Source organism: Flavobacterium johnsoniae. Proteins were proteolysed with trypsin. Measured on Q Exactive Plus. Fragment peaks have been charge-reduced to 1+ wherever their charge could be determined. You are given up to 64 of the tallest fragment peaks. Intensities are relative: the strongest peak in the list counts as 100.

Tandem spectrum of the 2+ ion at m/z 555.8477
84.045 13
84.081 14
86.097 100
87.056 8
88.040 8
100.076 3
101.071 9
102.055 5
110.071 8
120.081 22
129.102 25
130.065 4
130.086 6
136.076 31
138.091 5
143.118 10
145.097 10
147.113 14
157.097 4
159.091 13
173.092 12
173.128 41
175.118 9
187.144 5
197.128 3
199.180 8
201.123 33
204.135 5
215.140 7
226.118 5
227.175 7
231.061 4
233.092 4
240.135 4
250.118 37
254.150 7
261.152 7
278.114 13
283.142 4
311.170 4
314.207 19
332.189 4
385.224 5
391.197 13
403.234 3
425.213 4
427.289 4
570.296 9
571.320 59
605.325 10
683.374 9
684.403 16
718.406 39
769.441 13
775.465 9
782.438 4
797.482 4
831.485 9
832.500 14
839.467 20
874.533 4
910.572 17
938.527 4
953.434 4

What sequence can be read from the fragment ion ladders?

From precursor m/z 555.8477 and charge 2+, the neutral mass comes to 1109.681 Da.

y ladder as read from the C-terminus, with water plus a proton (19.018) as the base:
y1 147.113: +128.095 = K
y2 261.152: +114.039 = N
y3 332.189: +71.037 = A
y4 403.234: +71.045 = A
y6 571.320: +168.086 = perhaps A + P (order unknown)
y7 684.403: +113.083 = L/I
y8 797.482: +113.079 = L/I
y9 910.572: +113.090 = L/I
Gap between the last y ion and the whole peptide (MH+): 200.12 = perhaps L/I + S, or T + V (order unknown)

b ions: N-terminus first, starting mass one proton (1.007):
b2 201.123: +200.116 = perhaps L/I + S, or T + V (order unknown)
b3 314.207: +113.084 = L/I
b4 427.289: +113.082 = L/I

Sequence with mass gaps: <gap 200.116>LLL<gap 168.086>AANK. Each L may be isoleucine.

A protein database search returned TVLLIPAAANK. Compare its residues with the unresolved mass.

The gap of 200.116 is TV, calculated 200.116.
The gap of 168.086 is PA, calculated 168.090.
The whole peptide comes to 1109.681 Da, against 1109.681 measured.

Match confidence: 99%
Peak assignments:
84.081 → K-NH3 immonium
86.097 → L/I immonium
87.056 → N immonium
129.102 → y1-H2O
130.086 → y1-NH3
147.113 → y1
173.128 → a2
201.123 → b2
240.135 → internal PAA
261.152 → y2
311.170 → internal PAAA
314.207 → b3
332.189 → y3
403.234 → y4
425.213 → internal PAAAN
427.289 → b4
571.320 → y6
684.403 → y7
797.482 → y8
910.572 → y9